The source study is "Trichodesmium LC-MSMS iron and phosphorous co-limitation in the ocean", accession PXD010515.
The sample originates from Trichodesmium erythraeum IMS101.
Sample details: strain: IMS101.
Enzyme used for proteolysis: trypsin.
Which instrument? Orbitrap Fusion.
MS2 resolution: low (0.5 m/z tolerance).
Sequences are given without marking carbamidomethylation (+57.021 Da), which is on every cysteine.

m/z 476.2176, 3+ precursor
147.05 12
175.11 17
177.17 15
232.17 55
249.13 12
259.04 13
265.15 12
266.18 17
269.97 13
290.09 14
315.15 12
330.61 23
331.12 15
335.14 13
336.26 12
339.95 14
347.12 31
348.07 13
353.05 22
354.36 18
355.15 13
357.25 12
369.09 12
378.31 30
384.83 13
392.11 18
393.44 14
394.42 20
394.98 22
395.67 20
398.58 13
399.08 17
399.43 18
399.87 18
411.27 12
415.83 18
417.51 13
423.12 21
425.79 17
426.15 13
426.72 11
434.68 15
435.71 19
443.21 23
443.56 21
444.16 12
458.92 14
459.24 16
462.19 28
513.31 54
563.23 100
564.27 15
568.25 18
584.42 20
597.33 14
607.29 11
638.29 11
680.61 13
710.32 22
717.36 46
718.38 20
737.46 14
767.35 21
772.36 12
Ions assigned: 175.11 y1, 232.17 y2, 347.12 y3, 462.19 y4, 563.23 y5, 710.32 y6, 767.35 y7, 513.31 b4, 717.36 b6, 564.27 y5 isotope, 718.38 b6 isotope
Potential peptides:
1. RLENM[+15.9949]GFTDDGR (near certain)
Calculated mass: 1425.6307 Da
Share of listed intensity explained: 33%
Bond coverage: 8 of 11
Protein: Photosystem II assembly protein Ycf48 (ycf48, Q10YT1)
Position in protein: 216-227
Taxon: Trichodesmium erythraeum
Neutral mass: 1425.631 Da